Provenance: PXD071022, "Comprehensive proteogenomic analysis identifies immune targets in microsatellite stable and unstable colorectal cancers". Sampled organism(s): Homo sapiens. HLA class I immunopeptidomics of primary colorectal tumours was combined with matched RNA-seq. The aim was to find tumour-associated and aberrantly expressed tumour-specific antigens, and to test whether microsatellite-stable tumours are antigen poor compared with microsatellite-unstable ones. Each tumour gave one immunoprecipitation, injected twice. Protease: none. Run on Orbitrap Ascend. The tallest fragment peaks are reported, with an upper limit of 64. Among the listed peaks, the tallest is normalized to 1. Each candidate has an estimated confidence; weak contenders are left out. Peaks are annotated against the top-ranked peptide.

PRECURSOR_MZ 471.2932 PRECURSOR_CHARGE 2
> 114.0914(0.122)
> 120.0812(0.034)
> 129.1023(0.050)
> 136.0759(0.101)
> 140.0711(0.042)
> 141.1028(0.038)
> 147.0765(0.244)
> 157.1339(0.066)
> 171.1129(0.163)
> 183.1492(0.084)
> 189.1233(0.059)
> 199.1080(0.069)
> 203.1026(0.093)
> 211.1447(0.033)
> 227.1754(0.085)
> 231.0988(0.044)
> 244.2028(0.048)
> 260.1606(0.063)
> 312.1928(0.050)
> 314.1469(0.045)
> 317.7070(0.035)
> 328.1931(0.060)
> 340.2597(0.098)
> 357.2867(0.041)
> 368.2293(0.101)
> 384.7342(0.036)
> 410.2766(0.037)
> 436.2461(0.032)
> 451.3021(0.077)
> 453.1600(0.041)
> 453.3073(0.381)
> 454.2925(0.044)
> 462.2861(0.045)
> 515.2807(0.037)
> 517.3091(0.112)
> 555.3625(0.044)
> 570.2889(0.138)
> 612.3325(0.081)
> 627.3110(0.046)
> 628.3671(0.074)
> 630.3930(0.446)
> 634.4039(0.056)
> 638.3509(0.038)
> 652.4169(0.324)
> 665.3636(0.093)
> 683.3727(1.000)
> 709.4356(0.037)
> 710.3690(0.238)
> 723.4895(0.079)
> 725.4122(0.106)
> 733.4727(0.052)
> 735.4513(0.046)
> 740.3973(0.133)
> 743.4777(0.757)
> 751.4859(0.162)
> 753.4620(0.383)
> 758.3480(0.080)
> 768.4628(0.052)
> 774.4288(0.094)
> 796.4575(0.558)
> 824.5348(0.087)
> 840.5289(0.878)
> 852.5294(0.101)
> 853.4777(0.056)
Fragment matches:
  189.1233 y2+
  517.3091 y5+
  630.3930 y6+
  743.4777 y7+
  840.5289 y8+
  199.1080 b2+
  312.1928 b3+
  652.4169 b6+
  753.4620 b7+
  852.5294 b8+
  634.4039 b6-H2O+
  317.7070 b6-H2O++
  735.4513 b7-H2O+
  368.2293 b7-H2O++
  171.1129 a2+
  824.5348 a8+
  462.2861 p-H2O++
  183.1492 internal-PL-CO
  211.1447 internal-PL
  227.1754 internal-LL
Call: TPLLRATVA (99%)
PTMs: none
Formula: C42H76N12O12
Monoisotopic mass: 940.5706 Da
Intensity explained: 44%
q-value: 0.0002
Taxon: Homo sapiens
Observed mass: 940.572 Da
Residues the ladder does not order: R5-A6